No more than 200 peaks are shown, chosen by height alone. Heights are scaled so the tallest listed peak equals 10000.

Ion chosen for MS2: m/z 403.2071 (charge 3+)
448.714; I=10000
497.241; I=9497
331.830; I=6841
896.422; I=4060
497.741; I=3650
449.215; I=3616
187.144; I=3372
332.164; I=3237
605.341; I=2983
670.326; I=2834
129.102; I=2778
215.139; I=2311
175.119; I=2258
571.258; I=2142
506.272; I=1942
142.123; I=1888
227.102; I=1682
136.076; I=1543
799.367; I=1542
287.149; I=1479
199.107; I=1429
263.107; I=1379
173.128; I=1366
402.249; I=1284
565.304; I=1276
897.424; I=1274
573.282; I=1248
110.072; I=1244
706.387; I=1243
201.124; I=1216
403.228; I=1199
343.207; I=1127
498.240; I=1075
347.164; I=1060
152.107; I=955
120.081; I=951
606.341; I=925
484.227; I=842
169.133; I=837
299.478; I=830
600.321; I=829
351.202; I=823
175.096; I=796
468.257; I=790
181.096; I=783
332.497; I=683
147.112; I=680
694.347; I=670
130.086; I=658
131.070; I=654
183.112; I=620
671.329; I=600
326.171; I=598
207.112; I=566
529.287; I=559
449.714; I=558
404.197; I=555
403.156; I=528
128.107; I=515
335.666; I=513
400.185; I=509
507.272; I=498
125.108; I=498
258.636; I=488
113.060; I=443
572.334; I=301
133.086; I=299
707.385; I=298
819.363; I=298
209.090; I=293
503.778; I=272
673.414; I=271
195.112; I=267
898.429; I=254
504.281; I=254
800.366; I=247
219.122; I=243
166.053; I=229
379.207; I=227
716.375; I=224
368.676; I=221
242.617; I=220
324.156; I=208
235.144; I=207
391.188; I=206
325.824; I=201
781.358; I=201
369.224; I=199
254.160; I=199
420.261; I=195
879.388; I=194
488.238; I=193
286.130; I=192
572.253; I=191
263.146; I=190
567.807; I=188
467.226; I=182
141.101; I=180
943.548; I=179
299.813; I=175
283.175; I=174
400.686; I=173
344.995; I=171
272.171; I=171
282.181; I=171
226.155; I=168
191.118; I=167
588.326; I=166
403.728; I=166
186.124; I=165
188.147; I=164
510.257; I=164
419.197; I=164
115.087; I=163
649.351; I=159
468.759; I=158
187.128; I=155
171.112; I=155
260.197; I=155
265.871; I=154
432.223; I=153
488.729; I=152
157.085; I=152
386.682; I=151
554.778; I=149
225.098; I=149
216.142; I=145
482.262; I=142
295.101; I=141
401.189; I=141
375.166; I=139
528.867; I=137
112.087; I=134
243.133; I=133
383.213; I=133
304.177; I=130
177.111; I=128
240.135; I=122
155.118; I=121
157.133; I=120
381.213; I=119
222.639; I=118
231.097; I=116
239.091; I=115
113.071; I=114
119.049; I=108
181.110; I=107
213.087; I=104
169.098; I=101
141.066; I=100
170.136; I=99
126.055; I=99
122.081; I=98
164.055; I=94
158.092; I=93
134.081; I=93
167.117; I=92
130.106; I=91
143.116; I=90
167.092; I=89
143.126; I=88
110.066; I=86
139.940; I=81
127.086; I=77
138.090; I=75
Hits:
#1 LTPPEVSHGDR: firm, 99%
Molecular formula: C51H82N16O18 | Explained intensity: 59% | Backbone bonds with an ion: 8 of 10 | Observed mass: 1206.599 Da
Ions assigned: y1+ (175.12), y3+ (347.16), y4+ (484.23), y4++ (242.62), y5+ (571.26), y5++ (286.13), y6+ (670.33), y6++ (335.67), y7+ (799.37), y7++ (400.19), y8+ (896.42), y8++ (448.71), y8+++ (299.48), y9++ (497.24), y9+++ (331.83), b2+ (215.14), y1-NH3+ (158.09), y7-H2O+ (781.36), y8-NH3+ (879.39), y9-H2O++ (488.24), y9-NH3++ (488.73), a2+ (187.14), int. PP-CO (167.12), int. TP-CO (171.11), int. TP-H2O (181.10), int. PP (195.11), int. TP (199.11), int. PE-H2O (209.09), int. SH (225.10), int. PE (227.10), int. PPE (324.16), int. PEV (326.17), int. PPEVS (510.26), immonium H (110.07), immonium R-NH3 (112.09), a2+ iso1 (188.15), b2+ iso1 (216.14), y8+++ iso1 (299.81), y9+++ iso1 (332.16), y9+++ iso2 (332.50), y7++ iso1 (400.69), y7++ iso2 (401.19), y8++ iso1 (449.22), y8++ iso2 (449.71), y9++ iso1 (497.74), y9++ iso2 (498.24), y6+ iso1 (671.33), y7+ iso1 (800.37), y8+ iso1 (897.42), y8+ iso2 (898.43)

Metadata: Sample organism: Homo sapiens. Proteolysis was carried out with trypsin. Which fragmentation method? HCD.